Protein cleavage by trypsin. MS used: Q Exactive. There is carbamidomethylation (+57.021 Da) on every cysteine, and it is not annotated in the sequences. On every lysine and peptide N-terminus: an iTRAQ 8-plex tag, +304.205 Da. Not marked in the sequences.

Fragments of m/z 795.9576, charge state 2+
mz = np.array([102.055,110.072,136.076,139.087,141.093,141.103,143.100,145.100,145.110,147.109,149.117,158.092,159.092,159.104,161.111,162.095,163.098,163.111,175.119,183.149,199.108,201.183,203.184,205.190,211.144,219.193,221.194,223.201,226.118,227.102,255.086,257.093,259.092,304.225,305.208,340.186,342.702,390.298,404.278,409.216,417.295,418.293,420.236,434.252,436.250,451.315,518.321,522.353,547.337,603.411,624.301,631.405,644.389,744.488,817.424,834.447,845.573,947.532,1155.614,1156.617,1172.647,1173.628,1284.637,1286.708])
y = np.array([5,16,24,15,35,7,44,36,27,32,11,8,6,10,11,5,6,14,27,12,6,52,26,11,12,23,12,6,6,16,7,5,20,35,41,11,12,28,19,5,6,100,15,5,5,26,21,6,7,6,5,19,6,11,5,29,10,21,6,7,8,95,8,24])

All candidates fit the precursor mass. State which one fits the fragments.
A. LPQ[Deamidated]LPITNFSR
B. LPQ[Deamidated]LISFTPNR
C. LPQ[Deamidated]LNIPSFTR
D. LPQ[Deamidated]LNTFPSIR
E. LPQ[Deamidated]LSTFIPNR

Answer: A
Counting the matched b and y ions gives 8 for A, 6 for B, 6 for C, 6 for D and 6 for E.

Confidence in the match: high
Ions assigned: 175.12 -> y1, 409.22 -> y3, 624.30 -> y5, 834.45 -> y7, 947.53 -> y8, 1173.63 -> y10, 418.29 -> b1, 644.39 -> b3, 158.09 -> y1-NH3, 817.42 -> y7-NH3, 1155.61 -> y10-H2O, 1156.62 -> y10-NH3, 390.30 -> a1, 340.19 -> internal-PQ[Deamidated]L